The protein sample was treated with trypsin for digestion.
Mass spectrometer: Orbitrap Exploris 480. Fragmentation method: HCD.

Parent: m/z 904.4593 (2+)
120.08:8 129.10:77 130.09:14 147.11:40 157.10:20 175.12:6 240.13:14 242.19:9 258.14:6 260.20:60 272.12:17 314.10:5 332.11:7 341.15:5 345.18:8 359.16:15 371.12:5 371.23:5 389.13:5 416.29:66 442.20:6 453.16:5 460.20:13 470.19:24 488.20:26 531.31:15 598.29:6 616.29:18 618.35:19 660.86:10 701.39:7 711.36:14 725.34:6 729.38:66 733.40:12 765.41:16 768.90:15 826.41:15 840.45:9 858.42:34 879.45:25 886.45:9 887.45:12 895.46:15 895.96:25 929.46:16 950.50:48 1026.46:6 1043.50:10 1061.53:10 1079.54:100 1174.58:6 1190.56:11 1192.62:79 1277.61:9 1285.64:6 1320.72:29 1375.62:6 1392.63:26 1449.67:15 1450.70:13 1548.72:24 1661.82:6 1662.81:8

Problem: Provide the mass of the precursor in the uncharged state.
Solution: 1806.904 Da, calculated as (m/z − 1.00728) × 2.

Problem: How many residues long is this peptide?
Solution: Residue count: 17.

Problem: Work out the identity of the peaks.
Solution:
mz,ion
147.11,y1
260.20,y2
416.29,y4
531.31,y5
618.35,y6
765.41,y7
879.45,y8
950.50,y9
1079.54,y10
1192.62,y11
1320.72,y12
660.86,y12²⁺
768.90,y14²⁺
826.41,y15²⁺
157.10,b2
272.12,b3
359.16,b4
488.20,b5
616.29,b6
729.38,b7
858.42,b8
929.46,b9
1043.50,b10
1190.56,b11
1277.61,b12
1392.63,b13
1449.67,b14
1548.72,b15
1661.82,b16
130.09,y1-NH3
242.19,y2-H2O
1061.53,y10-H2O
341.15,b4-H2O
470.19,b5-H2O
598.29,b6-H2O
711.36,b7-H2O
1375.62,b13-NH3
129.10,a2
460.20,a5
701.39,a7
895.46,precursor-H2O²⁺
240.13,EK-H2O internal
258.14,EK internal
314.10,DSE-H2O internal
332.11,DSE internal
345.18,SEK internal
120.08,F immonium
895.96,precursor-H2O²⁺ 13C

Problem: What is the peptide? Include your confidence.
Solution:
  GVDSEKIEANFSN(deam)GVLK	99%

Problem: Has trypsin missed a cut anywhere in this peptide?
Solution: Cleavage did not occur after K6; the total is 1.

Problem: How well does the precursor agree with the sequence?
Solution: The calculated m/z equals 904.4573; accordingly, the error equals +2.3 ppm.

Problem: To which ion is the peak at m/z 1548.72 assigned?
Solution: The peak at m/z 1548.72 comes from b15, that is, the first 15 residues (GVDSEKIEANFSNGV), charge 1+.